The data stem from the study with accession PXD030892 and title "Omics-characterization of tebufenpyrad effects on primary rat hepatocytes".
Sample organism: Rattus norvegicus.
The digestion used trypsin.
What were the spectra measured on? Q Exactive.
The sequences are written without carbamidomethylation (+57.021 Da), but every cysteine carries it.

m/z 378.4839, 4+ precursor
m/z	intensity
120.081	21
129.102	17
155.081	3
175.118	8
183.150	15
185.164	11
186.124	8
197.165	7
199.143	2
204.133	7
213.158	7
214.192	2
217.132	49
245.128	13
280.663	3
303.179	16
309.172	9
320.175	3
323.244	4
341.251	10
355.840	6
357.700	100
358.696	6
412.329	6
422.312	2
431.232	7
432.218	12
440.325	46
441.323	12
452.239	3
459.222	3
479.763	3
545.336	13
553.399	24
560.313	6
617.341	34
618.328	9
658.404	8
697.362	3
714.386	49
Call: KLVVLPFPGKEQR
ID confidence: almost certain, 99%
Chemical formula: C71H119N19O17
Precursor mass error: +2.2 ppm
Cleavages seen: 10 of 12
From protein: Fetuin-B (Fetub, Q9QX79)
Protein's organism: Rattus norvegicus
Fragment ions:
* 120.081 = imm. F
* 155.081 = internal PG
* 175.118 = y1
* 185.164 = internal LV-28
* 186.124 = internal GK
* 199.143 = internal VV
* 213.158 = internal LV
* 214.192 = a2
* 217.132 = internal PF-28
* 245.128 = internal PF
* 280.663 = y4^2
* 303.179 = y2
* 309.172 = y5^2
* 320.175 = y8^3
* 323.244 = b3-18
* 341.251 = b3
* 357.700 = y6^2
* 412.329 = a4
* 422.312 = b4-18
* 431.232 = y7^2
* 432.218 = y3
* 440.325 = b4
* 479.763 = y8^2
* 553.399 = b5
* 560.313 = y4
* 617.341 = y5
* 697.362 = y6-17
* 714.386 = y6